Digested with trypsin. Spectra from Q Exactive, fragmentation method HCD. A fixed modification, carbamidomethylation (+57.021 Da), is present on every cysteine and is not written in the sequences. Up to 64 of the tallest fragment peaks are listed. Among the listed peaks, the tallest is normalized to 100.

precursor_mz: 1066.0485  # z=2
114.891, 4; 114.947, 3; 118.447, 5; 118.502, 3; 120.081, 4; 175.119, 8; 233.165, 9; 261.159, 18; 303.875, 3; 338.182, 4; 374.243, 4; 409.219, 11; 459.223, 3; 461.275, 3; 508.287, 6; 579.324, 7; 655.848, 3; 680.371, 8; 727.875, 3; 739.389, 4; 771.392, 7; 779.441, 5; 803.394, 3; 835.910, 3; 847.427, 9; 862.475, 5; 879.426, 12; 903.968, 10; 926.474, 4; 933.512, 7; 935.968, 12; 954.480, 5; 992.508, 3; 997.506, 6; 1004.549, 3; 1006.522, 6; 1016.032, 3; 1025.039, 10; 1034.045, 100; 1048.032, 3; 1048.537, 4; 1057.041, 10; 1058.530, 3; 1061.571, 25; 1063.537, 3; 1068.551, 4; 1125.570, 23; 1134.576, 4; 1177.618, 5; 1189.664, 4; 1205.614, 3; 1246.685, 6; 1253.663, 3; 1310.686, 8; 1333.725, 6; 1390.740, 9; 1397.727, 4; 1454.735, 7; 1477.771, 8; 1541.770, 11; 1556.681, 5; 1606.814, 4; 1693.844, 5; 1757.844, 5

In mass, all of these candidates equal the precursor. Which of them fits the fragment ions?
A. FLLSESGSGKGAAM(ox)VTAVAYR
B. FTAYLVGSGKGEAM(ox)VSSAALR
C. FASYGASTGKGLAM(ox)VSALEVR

A, peptide FLLSESGSGKGAAM(ox)VTAVAYR. Ion matches (b and y): 31 for A, 2 for B and 2 for C.

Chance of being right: 0.99
Peak annotations:
immonium F: 120.081
y1: 175.119
a2: 233.165
b2: 261.159
y2: 338.182
b3: 374.243
y3: 409.219
b4: 461.275
y4: 508.287
y5: 579.324
y13++: 655.848
y6: 680.371
y15++: 727.875
y16-CH4SO++: 739.389
y16++: 771.392
y7: 779.441
b8-H2O: 803.394
y17++: 835.910
y18-CH4SO++: 847.427
y8-CH4SO: 862.475
y18++: 879.426
y19-CH4SO++: 903.968
y8: 926.474
y9-CH4SO: 933.512
y19++: 935.968
y20++: 992.508
y9: 997.506
y10-CH4SO: 1004.549
b10: 1006.522
parent-CH4SO++: 1034.045
parent-H2O++: 1057.041
y11-CH4SO: 1061.571
b11: 1063.537
y10: 1068.551
y11: 1125.570
b12: 1134.576
a13: 1177.618
y12-CH4SO: 1189.664
b13: 1205.614
y13-CH4SO: 1246.685
y12: 1253.663
y13: 1310.686
y14-CH4SO: 1333.725
y15-CH4SO: 1390.740
y14: 1397.727
y15: 1454.735
y16-CH4SO: 1477.771
y16: 1541.770
y17-CH4SO: 1606.814
y18-CH4SO: 1693.844
y18: 1757.844